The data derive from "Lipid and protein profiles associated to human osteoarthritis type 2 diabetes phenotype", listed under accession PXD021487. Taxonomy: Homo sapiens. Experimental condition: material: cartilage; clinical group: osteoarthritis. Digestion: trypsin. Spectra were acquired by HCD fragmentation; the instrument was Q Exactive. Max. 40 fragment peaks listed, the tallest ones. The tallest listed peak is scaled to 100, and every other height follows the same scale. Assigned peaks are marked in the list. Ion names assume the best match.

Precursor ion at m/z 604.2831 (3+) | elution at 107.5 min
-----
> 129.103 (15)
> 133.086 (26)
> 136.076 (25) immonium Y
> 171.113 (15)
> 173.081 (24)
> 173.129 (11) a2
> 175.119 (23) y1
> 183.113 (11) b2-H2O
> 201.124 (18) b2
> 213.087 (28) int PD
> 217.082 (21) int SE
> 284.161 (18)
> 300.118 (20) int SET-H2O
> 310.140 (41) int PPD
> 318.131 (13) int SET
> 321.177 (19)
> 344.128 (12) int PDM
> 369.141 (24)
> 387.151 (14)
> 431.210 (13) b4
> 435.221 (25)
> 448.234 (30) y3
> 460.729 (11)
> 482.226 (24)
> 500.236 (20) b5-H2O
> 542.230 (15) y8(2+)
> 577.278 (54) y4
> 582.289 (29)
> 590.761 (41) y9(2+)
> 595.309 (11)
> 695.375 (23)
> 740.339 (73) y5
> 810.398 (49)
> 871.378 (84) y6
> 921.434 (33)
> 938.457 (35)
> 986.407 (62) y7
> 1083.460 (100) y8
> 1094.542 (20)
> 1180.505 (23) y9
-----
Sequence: ISETSLPPDMYEC[+57.0215]LR
Certainty: 99%
Elemental formula: C77H123N19O27S2; Calculated mass: 1809.8277 Da; Precursor mass error: -0.1 ppm; Bond coverage: 10 of 14; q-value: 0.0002; Protein's organism: Homo sapiens; Neutral mass: 1809.827 Da; Residues whose order the peaks leave open: I1-S2, E3-T4, S5-L6, C13-L14